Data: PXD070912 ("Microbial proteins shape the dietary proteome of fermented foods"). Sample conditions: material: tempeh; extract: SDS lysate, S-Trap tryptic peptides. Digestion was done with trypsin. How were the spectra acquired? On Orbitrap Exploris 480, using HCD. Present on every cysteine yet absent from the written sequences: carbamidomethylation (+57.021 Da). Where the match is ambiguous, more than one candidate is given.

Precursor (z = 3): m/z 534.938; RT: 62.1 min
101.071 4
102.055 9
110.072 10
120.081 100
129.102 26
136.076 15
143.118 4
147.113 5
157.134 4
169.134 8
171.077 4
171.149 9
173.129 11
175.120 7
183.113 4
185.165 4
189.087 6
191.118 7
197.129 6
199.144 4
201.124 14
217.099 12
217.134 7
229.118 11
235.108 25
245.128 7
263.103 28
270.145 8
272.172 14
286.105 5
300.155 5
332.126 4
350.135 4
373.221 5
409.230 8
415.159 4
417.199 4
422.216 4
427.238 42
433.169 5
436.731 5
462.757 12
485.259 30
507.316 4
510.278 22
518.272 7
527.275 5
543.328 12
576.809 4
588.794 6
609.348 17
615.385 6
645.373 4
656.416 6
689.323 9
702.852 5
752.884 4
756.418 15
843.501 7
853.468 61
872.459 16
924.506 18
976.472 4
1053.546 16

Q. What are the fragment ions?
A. 175.12 (y1); 272.17 (y2); 409.23 (y3); 510.28 (y4); 609.35 (y5); 756.42 (y6); 853.47 (y7); 427.24 (y7++); 924.51 (y8); 462.76 (y8++); 1053.55 (y9); 527.28 (y9++); 576.81 (y10++); 263.10 (b2); 350.14 (b3); 518.27 (y9-H2O++); 332.13 (b3-H2O); 433.17 (b4-H2O); 235.11 (a2); 171.08 (int ST-H2O); 173.13 (int TV-CO); 183.11 (int TV-H2O); 189.09 (int ST); 201.12 (int TV); 217.13 (int PF-CO); 229.12 (int VE); 245.13 (int PF); 300.16 (int VEA); 417.20 (int STVE); 102.06 (immonium E); 110.07 (immonium H); 120.08 (immonium F)

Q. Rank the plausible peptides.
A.
1) FDSTVEAPFVTHPR	near certain

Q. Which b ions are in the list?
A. b2 and b3.

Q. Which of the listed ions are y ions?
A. y1, y2, y3, y4, y5, y6, y7, y8, y9 and y10.

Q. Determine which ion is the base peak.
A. Peak at m/z 120.081, assigned immonium F: the immonium ion of phenylalanine.

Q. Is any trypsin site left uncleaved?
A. No, none.